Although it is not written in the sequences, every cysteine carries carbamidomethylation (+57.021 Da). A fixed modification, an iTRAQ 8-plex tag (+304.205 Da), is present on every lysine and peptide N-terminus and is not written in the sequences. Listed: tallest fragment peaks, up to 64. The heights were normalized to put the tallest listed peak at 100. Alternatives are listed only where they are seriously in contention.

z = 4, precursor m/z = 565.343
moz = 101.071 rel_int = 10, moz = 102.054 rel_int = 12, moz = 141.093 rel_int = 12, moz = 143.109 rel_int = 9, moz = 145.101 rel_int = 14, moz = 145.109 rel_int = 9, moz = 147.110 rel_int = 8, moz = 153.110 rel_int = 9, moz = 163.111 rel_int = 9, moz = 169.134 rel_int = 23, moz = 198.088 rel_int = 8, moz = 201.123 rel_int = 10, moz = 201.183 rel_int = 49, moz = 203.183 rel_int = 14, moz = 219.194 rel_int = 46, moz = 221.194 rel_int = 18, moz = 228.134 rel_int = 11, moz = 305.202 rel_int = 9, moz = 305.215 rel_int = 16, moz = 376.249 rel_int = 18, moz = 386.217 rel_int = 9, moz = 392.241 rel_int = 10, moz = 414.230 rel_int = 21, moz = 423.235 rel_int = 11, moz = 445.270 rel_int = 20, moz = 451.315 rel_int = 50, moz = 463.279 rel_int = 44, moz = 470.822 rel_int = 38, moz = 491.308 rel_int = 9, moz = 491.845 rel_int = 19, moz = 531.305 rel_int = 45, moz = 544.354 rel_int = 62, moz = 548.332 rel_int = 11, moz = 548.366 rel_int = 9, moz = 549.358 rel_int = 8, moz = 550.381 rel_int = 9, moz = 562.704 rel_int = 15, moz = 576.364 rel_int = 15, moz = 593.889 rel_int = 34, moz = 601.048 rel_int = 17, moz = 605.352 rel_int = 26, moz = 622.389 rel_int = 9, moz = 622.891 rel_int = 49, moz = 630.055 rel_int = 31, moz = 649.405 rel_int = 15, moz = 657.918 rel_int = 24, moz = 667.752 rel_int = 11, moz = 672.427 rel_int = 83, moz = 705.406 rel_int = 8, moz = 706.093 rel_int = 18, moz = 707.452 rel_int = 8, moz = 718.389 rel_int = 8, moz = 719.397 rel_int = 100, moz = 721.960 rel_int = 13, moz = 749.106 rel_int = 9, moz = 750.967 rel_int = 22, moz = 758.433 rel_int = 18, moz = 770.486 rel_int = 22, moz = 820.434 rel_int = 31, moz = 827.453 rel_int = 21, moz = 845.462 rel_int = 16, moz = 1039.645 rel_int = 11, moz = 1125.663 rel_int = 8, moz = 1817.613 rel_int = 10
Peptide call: SVGGNPVVFDKVK (prob. 99%)
Calculated monoisotopic mass: 2257.3562 Da | Backbone bonds with an ion: 12 of 12 | Neutral mass: 2257.343 Da | Residues the ladder does not order: none
Fragment assignments:
ion	m/z
intact tag	305.22
b1	392.24
y1	451.32
b2	491.31
y3^2	491.85
b3	548.33
y4^2	549.36
y2	550.38
b4	605.35
y5^2	622.89
y6^2	672.43
b5	719.40
y7^2	721.96
y8^2	770.49

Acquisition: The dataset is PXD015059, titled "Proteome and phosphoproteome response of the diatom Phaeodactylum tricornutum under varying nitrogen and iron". The sample was sourced from Phaeodactylum tricornutum. The sample: material: cells; fraction: fraction 2. Instrument | LTQ Orbitrap Velos.